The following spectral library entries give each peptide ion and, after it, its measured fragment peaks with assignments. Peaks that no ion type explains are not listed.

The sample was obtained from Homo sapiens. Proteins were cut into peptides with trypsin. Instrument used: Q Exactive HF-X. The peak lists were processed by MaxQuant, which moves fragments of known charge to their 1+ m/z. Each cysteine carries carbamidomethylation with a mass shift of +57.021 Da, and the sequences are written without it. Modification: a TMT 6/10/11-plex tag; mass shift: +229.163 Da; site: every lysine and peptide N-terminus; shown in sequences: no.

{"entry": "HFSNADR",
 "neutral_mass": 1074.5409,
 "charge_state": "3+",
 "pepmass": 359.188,
 "mzs": [110.071,112.087,120.081,157.109,158.092,175.119,184.118,202.082,230.170,273.119,290.147,292.164,339.234,361.183,367.229,458.200,475.226,562.258],
 "intensities": [374,146,999,43,168,762,374,34,922,49,50,55,208,89,682,46,105,164],
 "ion": ["imm. H","imm. R-NH3","imm. F","y1-H2O","y1-NH3","y1","b1++","int SN","intact tag","y2-NH3","y2","b3-H2O++","a1","y3","b1","y4-NH3","y4","y5"]}
Confidence: near certain, 99%

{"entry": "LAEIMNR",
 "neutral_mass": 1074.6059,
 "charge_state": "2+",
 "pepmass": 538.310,
 "mzs": [102.055,104.053,112.087,158.092,175.119,230.170,272.135,314.171,315.259,343.254,414.291,515.338,533.286,543.334,656.417,733.365,787.458],
 "intensities": [94,74,73,114,395,999,76,46,155,168,66,39,99,295,165,71,56],
 "ion": ["imm. E","imm. M","imm. R-NH3","y1-NH3","y1","intact tag","y2-NH3","int AEI","a1","b1","b2","a3","y4","b3","b4","y6","b5"]}
Confidence: very likely, 95%

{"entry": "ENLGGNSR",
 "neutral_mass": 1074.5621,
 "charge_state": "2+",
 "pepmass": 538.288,
 "mzs": [102.055,112.087,158.092,175.119,230.170,245.124,262.151,331.218,359.167,359.213,445.260,473.211,473.256,490.237,529.283,558.345,586.340,603.321,643.362,700.338,700.382,717.364,786.432,814.425,901.457,1075.570],
 "intensities": [22,37,56,125,164,34,16,33,15,49,12,13,77,41,38,42,59,21,54,18,52,74,20,53,10,999],
 "ion": ["imm. E","imm. R-NH3","y1-NH3","y1","intact tag","y2-NH3","y2","a1","y3-NH3","b1","a2","y5-NH3","b2","y5","precursor-H2O++","a3","b3","y6","b4","y7-NH3","b5","y7","a6","b6","b7","precursor"]}
Confidence: near certain, 99%